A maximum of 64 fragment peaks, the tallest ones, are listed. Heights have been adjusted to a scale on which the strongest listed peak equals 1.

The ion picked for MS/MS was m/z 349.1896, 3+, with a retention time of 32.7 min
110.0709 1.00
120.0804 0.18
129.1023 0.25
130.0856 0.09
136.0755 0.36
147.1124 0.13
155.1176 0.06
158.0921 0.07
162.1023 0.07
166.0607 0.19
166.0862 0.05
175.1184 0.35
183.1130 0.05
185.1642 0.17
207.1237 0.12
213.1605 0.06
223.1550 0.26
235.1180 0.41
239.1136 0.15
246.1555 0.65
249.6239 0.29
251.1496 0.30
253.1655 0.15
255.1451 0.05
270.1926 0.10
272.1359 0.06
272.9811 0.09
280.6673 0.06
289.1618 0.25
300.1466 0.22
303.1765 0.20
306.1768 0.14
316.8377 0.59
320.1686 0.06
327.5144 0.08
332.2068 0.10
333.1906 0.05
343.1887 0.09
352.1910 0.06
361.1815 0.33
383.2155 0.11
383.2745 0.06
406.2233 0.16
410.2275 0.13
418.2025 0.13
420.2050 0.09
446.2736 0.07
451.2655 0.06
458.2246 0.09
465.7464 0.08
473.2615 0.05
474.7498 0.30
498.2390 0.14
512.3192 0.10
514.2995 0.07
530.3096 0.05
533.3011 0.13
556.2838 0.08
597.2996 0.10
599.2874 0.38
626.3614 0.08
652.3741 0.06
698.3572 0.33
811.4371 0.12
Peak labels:
* 175.1184 = y1
* 289.1618 = y2
* 253.1655 = b2-17
* 270.1926 = b2
* 512.3192 = b4
* 458.2246 = y7-17^2
* 343.1887 = parent-18^3
* 420.2050 = y3
* 626.3614 = b5
* 158.0921 = y1-17
* 383.2745 = b3
* 272.1359 = y2-17
Sequences that fit:
* LRIENMNR: 0.90
Modified residues: none
Explained intensity: 14%
Cleavages seen: 6 of 7
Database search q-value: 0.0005
Precursor neutral mass: 1044.547 Da
Residues whose order the peaks leave open: L1-R2

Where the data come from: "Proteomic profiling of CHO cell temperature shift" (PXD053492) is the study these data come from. Species sampled: Cricetulus griseus. Recorded for this sample: strain: CHO-K1 (monoclonal antibody producing); material: cells; medium: SFM-II; treatment: temperature shift to 31 °C. Proteins were proteolysed with trypsin. Precursors were fragmented using HCD; instrument: Orbitrap Eclipse.